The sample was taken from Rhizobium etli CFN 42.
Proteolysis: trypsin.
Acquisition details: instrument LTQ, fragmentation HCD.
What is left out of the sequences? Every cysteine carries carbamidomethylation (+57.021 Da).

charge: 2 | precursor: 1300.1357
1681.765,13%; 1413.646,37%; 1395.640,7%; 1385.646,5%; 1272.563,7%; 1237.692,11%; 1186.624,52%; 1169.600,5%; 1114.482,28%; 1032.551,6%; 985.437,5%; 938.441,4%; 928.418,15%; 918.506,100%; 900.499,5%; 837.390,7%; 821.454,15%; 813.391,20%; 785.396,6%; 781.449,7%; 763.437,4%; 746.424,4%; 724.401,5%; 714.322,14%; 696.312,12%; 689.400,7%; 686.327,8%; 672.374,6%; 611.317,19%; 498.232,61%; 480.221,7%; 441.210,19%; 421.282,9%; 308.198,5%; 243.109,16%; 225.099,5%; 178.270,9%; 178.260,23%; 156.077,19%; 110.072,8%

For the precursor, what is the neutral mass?
The expression (m/z − 1.00728) × 2 evaluates to 2598.257 Da.

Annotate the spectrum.
y(1) +H: 156.08
y(2) +S: 243.11
y(4) +PT: 441.21
y(5) +G: 498.23
y(6) +I: 611.32
y(7) +L: 724.40
y(8) +P: 821.45
y(9) +P: 918.51
y(10) +N: 1032.55
y(12) +PG: 1186.62
b(6): 714.32
b(7) +V: 813.39
b(8) +D: 928.42
b(9) +G: 985.44
b(10) +E: 1114.48
b(12) +WL: 1413.65
b(15) +PGN: 1681.77
b(17)^2+ +PP: 938.44
y(2)-18: 225.10
y(5)-18: 480.22
y(9)-18: 900.50
y(12)-17: 1169.60
b(6)-18: 696.31
b(12)-18: 1395.64
a(6): 686.33
a(7): 785.40
a(12): 1385.65
int. PPL: 308.20
int. PPLI: 421.28
imm. H: 110.07

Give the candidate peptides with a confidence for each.
#1 STTWTHVDGEWLPGNPPLIGPTSH [very high]

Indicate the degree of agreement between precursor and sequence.
Against the calculated m/z of 1300.1324, the error is +2.5 ppm.

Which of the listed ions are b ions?
b6, b7, b8, b9, b10, b12, b15 and b17.